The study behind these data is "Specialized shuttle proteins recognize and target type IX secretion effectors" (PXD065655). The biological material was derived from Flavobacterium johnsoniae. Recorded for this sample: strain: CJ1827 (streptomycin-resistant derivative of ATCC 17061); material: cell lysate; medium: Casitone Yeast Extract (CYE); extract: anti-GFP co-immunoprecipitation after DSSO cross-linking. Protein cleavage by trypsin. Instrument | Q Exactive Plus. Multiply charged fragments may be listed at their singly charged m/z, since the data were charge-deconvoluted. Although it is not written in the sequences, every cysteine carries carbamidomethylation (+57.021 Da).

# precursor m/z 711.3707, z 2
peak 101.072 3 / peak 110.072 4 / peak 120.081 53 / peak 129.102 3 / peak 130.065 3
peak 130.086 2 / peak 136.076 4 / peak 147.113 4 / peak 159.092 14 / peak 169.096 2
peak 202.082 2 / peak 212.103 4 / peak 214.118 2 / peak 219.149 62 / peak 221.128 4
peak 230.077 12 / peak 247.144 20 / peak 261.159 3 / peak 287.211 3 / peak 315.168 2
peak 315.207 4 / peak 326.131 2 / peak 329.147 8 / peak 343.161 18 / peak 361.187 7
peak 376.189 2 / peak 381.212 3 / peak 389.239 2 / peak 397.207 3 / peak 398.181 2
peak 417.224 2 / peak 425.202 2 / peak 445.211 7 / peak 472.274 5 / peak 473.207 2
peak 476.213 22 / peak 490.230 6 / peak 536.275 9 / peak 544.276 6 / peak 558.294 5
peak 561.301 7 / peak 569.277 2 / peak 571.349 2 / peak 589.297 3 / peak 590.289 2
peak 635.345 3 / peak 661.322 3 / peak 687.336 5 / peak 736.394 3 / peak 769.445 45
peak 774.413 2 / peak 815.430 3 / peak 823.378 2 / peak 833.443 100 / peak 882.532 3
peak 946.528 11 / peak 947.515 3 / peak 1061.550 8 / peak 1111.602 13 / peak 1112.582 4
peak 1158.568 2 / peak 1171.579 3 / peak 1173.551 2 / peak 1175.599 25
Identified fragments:
- 147.113: y1
- 389.239: y3
- 536.275: y4
- 635.345: y5
- 736.394: y6
- 833.443: y7
- 417.224: y7 2+
- 946.528: y8
- 1061.550: y9
- 1175.599: y10
- 247.144: b2
- 361.187: b3
- 476.213: b4
- 589.297: b5
- 129.102: y1-H2O
- 130.086: y1-NH3
- 472.274: y4-CH4SO
- 571.349: y5-CH4SO
- 769.445: y7-CH4SO
- 815.430: y7-H2O
- 882.532: y8-CH4SO
- 1111.602: y10-CH4SO
- 1158.568: y10-NH3
- 219.149: a2
- 561.301: a5
- 202.082: ND-CO internal
- 214.118: VN internal
- 230.077: ND internal
- 329.147: VND internal
- 343.161: NDL internal
- 445.211: PTVM(ox) internal
- 558.294: PTVM(ox)I internal
- 687.336: PTVM(ox)IE internal
- 120.081: immonium F
Peptide call: FVNDLPTVM(ox)IEK
Match confidence: secure, 99%
Also possible: nothing close
Mods: oxidation on M9
Elemental formula: C64H104N14O20S
Calculated monoisotopic mass: 1420.7272 Da
Precursor mass error: -0.3 ppm
Share of listed intensity explained: 83%
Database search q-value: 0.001
Protein: PKD domain containing protein (Fjoh_1123, A5FKW5)
Organism: Flavobacterium johnsoniae
Neutral mass: 1420.727 Da
Peptide ends: one end was not made by the enzyme
Residues the ladder does not order: F1-V2, I10-E11